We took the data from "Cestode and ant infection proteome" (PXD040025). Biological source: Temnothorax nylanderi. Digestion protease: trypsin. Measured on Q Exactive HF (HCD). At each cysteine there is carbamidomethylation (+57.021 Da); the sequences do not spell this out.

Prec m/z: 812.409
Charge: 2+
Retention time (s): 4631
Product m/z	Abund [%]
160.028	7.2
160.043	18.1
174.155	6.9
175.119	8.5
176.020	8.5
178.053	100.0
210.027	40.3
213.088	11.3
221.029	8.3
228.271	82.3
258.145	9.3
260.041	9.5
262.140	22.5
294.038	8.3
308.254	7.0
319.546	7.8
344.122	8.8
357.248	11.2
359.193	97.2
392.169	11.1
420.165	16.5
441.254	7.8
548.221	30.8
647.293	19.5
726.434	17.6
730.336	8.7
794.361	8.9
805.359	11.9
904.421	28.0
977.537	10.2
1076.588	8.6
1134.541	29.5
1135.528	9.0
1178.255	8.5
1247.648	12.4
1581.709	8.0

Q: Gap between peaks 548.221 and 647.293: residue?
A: The separation is 99.072, consistent with valine (V) at residue mass 99.068.

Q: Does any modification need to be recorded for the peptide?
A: Yes. Present: cyclisation to pyroglutamate on the N-terminus.

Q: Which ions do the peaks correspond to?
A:
y2+ +DK	262.140
y3+ +P	359.193
y9+	977.537
y10+ +V	1076.588
b4+	420.165
b5+ +Q	548.221
b6+ +V	647.293
b8+ +TG	805.359
b9+ +V	904.421
b7-H2O+	730.336
b11-H2O+	1134.541
b11-NH3+	1135.528
a4+	392.169
internal PD	213.088
internal VTG	258.145

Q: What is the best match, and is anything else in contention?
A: [-17.0265]-QNGHQVTGVFTIPDK (prob. 99%)

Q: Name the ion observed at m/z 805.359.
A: The peak at m/z 805.359 belongs to b8+, i.e. the first 8 residues (QNGHQVTG), charge 1+.

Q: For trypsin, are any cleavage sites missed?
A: There are none.

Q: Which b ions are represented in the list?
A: b4, b5, b6, b8 and b9.

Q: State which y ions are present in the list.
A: y2, y3, y9 and y10.